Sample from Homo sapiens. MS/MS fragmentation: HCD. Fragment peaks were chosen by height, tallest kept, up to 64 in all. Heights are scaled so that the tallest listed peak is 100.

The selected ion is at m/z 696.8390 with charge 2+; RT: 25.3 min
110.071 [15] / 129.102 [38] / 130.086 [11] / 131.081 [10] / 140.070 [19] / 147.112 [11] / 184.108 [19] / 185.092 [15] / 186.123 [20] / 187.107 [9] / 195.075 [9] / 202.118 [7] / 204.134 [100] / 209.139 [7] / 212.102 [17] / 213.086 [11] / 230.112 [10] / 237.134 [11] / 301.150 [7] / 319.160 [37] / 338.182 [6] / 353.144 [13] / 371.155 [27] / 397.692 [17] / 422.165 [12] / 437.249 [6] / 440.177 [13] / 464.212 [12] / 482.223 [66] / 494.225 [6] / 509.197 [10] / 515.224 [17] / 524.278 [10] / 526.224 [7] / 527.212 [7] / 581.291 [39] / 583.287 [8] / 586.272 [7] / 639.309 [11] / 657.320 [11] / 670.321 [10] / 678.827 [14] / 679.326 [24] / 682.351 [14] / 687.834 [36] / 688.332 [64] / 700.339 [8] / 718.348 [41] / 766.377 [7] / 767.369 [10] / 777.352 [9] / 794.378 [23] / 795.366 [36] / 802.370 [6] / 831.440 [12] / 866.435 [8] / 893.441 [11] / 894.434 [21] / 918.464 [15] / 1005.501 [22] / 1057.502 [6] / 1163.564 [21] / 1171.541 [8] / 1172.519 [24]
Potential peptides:
- QTGTSSLHVYDGK (confidence 99%)
Elemental formula: C59H93N17O22
Backbone bonds with an ion: 10 of 12
Protein match: Cholinesterase (BCHE, P06276)
Protein positions: 147-159
Measured neutral mass: 1391.663 Da
Marked peaks: {"147.112": "y1 +K", "204.134": "y2 +G", "319.160": "y3 +D", "482.223": "y4 +Y", "581.291": "y5 +V", "718.348": "y6 +H", "831.440": "y7 +L", "918.464": "y8 +S", "1005.501": "y9 +S", "1163.564": "y11 +GT", "230.112": "b2 +QT", "129.102": "y1-18", "130.086": "y1-17", "186.123": "y2-18", "187.107": "y2-17", "301.150": "y3-18", "464.212": "y4-18", "700.339": "y6-18", "212.102": "b2-18", "213.086": "b2-17", "371.155": "b4-17", "657.320": "b7-18", "794.378": "b8-18", "795.366": "b8-17", "397.692": "b8-18^2", "893.441": "b9-18", "894.434": "b9-17", "1057.502": "b10-17", "1171.541": "b11-18", "1172.519": "b11-17", "586.272": "b11-18^2", "202.118": "a2", "687.834": "parent-18^2", "688.332": "parent-17^2", "209.139": "int HV-28", "237.134": "int HV", "338.182": "int SLH", "437.249": "int SLHV", "515.224": "int HVYD", "110.071": "imm H"}